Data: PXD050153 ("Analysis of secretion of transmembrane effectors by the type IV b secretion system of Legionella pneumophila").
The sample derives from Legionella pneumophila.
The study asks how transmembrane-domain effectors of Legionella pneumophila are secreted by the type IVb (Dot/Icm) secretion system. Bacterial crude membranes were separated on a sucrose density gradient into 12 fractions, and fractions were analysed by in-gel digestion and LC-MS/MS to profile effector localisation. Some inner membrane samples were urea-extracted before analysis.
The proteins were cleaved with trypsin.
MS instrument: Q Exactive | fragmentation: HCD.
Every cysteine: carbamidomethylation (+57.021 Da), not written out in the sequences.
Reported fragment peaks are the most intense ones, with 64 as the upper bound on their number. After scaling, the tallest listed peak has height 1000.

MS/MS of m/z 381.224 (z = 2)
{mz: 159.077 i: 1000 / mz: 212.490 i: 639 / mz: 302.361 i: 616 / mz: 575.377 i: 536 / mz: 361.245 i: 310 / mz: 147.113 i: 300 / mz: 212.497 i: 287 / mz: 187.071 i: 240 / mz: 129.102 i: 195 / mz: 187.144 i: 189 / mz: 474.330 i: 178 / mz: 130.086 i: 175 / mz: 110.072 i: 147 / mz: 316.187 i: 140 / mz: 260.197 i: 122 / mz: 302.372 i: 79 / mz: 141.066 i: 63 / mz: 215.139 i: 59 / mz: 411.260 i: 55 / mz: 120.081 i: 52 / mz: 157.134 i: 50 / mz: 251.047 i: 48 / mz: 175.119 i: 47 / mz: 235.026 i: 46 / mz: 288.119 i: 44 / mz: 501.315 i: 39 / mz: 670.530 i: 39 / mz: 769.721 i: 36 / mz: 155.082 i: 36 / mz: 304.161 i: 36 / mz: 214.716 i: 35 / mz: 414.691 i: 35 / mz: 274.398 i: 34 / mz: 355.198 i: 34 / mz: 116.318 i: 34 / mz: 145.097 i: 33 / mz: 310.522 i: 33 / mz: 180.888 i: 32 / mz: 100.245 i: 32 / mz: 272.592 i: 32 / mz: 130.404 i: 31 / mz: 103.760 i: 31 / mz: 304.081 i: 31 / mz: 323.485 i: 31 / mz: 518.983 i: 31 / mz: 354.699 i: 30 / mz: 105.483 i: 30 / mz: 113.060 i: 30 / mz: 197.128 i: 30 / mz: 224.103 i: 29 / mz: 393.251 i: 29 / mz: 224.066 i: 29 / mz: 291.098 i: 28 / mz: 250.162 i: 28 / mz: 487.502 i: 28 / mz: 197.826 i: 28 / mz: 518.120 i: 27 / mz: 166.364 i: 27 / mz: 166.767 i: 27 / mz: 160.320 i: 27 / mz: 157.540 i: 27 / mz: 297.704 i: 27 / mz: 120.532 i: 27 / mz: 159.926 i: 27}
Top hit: DATITLK (0.99)
Molecular formula: C33H60N8O12
Explained intensity: 52%
Bond coverage: 5 of 6
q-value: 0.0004
Taxon: Legionella pneumophila
Measured neutral mass: 760.433 Da
Assigned peaks: 129.102 y1-H2O, 130.086 y1-NH3, 147.113 y1, 159.077 a2, 187.071 b2, 187.144 int(TI-CO), 197.128 int(TI-H2O), 215.139 int(TI), 260.197 y2, 288.119 b3, 316.187 int(TIT), 361.245 y3, 474.330 y4, 575.377 y5